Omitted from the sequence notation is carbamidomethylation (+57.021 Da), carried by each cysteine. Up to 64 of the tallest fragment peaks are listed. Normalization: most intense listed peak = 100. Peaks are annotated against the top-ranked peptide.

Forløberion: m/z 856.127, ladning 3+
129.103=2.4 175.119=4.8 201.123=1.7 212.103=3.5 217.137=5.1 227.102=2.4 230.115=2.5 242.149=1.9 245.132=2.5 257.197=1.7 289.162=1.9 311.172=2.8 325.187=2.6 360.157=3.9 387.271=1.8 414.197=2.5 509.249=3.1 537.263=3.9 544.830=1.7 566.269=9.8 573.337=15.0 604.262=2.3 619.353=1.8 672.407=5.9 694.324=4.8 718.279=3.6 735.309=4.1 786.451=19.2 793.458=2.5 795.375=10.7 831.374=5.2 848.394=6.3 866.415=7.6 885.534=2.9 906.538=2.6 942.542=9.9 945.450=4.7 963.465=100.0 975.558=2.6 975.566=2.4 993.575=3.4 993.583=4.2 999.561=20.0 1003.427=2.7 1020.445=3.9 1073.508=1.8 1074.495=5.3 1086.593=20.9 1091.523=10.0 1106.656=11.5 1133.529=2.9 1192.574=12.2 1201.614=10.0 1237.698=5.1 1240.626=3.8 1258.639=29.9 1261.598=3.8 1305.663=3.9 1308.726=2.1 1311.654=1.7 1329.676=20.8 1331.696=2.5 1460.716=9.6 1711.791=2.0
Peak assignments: y1 +R (175.12) | y3 +LV (387.27) | y5 +GE (573.34) | y6 +V (672.41) | y7 +N (786.45) | y9 +GV (942.54) | y10 +G (999.56) | y11 +S (1086.59) | y12 +D (1201.61) | y13 +G (1258.64) | y14 +A (1329.68) | y15 +M (1460.72) | b2 +KK (257.20) | b2²⁺ (129.10) | b4²⁺ +PE (242.15) | b7 +PNV (793.46) | b8 +L (906.54) | b9 +S (993.58) | b10 +L (1106.66) | b11 +M (1237.70) | b11²⁺ (619.35) | b12 +A (1308.73) | y13-H2O (1240.63) | y14-H2O (1311.65) | b9-H2O (975.57) | b10-H2O²⁺ (544.83) | LS internal (201.12) | PN internal (212.10) | LM-CO internal (217.14) | PE internal (227.10) | LM internal (245.13) | PNV internal (311.17) | PEPNV internal (537.26)
Putative IDs:
* KKPEPNVLSLMAGDSGGVNVGELVR	confident, 99%
Formula: C110H188N32O36S; Theoretical neutral mass: 2565.3585 Da; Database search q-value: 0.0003; Order taken from the database: P3-E4, P5-V7, G17-V18, G21-E22, L23-V24

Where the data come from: Organisms in this study: Spodoptera frugiperda and Trichoplusia ni. Conditions of this sample: strain: High Five; material: cells; extract: tryptic peptides, high pH reversed-phase prefractionated; method: MaxQuant Andromeda peak list, HCD FTMS. Digestion: trypsin. Peaks come from MaxQuant's processed lists, in which most multiply charged fragments are given as 1+.